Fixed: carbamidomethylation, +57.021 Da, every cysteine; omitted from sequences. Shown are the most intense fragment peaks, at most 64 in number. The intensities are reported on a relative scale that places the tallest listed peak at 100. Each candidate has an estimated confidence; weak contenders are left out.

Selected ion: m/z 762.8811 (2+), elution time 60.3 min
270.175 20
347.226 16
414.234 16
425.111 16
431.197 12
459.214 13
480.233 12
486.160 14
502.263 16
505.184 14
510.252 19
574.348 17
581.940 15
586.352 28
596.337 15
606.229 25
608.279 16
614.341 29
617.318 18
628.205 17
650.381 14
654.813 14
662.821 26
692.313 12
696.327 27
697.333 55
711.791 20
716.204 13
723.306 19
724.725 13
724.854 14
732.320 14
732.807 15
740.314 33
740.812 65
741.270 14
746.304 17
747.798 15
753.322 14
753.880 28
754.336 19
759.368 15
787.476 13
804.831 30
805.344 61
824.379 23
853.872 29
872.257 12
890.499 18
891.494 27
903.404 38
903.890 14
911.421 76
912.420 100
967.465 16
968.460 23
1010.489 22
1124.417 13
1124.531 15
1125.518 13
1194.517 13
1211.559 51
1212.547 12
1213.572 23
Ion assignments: 510.252 [y4]; 696.327 [y5]; 824.379 [y6]; 911.421 [y7]; 1010.489 [y8]; 1124.531 [y9]; 1211.559 [y10]; 662.821 [y11++]; 614.341 [b6]; 1194.517 [y10-NH3]; 596.337 [b6-H2O]; 1213.572 [b11-H2O]; 586.352 [a6]; 753.880 [parent-H2O++]; 414.234 [int LSNV]
Candidates:
#1 SLLSNVSQWDTFK	confident
PTMs: none; Bond coverage: 8 of 12; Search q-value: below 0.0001; Measured neutral mass: 1523.748 Da

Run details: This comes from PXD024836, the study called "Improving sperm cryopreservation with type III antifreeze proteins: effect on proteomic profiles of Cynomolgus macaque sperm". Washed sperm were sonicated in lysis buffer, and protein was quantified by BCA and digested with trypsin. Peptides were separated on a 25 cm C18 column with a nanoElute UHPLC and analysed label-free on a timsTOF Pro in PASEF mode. Experimental condition: organism: Macaca fascicularis; material: sperm. The peptides result from digestion with trypsin. Data acquired on timsTOF Pro.